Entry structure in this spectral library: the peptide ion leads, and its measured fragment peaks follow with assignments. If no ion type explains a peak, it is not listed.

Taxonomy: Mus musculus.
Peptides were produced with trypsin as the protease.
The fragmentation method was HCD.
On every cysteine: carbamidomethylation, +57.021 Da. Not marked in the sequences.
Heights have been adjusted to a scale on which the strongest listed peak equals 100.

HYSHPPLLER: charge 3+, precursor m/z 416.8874
110.072	78	H immonium
175.119	24	y1
183.150	6	internal-PL-CO
211.145	5	internal-PL
225.098	4	internal-SH
273.135	21	a2
301.130	38	b2
314.195	20	y5++
324.230	4	internal-PLL
362.721	27	y6++
370.150	7	b3-H2O
388.162	19	b3
497.227	17	a4
507.211	16	b4-H2O
525.220	17	b4
530.331	28	y4
610.357	5	y5-NH3
627.382	100	y5
724.435	35	y6
Confidence in the match: 99%